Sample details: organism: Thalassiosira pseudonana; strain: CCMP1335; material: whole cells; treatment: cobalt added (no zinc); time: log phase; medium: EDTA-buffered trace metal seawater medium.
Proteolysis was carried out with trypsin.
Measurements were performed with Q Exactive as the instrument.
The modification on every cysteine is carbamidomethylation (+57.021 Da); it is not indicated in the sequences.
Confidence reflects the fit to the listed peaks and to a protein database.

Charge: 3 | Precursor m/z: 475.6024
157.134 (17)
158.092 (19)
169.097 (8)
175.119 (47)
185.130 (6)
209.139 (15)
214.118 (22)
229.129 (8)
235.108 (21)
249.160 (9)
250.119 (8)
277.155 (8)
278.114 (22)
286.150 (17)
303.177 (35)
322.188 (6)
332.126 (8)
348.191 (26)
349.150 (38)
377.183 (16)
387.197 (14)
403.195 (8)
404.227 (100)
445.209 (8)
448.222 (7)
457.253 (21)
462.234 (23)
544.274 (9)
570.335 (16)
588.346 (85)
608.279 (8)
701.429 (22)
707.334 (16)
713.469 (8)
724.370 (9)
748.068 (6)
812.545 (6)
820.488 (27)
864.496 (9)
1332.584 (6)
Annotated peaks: {"internal AL-CO": 157.134, "y1-NH3": 158.092, "y1": 175.119, "internal AL": 185.130, "b2": 214.118, "y2-NH3": 229.129, "internal YA": 235.108, "internal LY-CO": 249.160, "internal NY-CO": 250.119, "internal LY": 277.155, "internal NY": 278.114, "y3-NH3": 286.150, "y3": 303.177, "internal YAL": 348.191, "internal NYA": 349.150, "b3": 377.183, "y4-NH3": 387.197, "y4": 404.227, "b4": 448.222, "y5-H2O": 457.253, "internal NYAL": 462.234, "b5-NH3": 544.274, "y6-H2O": 570.335, "y6": 588.346, "y7": 701.429, "b6-NH3": 707.334, "b6": 724.370, "y8": 864.496}
Leading candidate: VNYALYLLATGAR, 0.65 / VNYALYLIATGAR, 0.30